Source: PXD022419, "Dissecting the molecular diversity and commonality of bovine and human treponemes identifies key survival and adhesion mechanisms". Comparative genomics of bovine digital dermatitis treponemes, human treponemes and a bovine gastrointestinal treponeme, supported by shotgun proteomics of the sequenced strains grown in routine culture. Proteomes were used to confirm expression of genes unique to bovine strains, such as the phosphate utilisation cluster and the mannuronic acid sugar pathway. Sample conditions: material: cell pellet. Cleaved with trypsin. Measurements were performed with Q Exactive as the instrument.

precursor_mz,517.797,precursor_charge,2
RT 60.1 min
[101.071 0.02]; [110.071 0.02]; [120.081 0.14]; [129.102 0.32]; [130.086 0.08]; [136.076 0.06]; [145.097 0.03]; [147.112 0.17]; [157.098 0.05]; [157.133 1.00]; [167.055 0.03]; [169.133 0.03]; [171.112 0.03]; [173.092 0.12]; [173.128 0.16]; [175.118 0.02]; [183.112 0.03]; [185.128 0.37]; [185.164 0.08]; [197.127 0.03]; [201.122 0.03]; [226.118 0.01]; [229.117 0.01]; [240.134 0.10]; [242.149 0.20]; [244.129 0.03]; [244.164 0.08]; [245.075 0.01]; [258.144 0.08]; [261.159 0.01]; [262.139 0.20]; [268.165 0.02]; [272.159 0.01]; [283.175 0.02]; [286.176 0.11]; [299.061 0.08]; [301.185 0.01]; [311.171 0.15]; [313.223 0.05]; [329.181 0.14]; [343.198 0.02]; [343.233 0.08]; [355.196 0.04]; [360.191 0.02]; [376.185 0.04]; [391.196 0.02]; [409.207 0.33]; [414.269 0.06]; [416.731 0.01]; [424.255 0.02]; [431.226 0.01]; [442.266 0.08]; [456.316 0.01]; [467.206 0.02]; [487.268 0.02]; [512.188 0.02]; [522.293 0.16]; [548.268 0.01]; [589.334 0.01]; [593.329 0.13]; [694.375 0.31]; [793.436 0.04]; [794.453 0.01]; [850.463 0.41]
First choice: LQTVFADIK
Assignment confidence: likely
Other possibilities: LQTVFAIDK (unlikely)
The peaks leave doubt about the order of one residue pair.
Measured neutral mass: 1033.579 Da
Fragment matches under the best match: 129.102 is y1-H2O, 242.149 is b2, 147.112 is y1, 120.081 is immonium F, 593.329 is y5, 442.266 is b4, 130.086 is y1-NH3, 414.269 is a4, 793.436 is y7, 424.255 is b4-H2O, 343.198 is b3, 101.071 is immonium Q, 589.334 is b5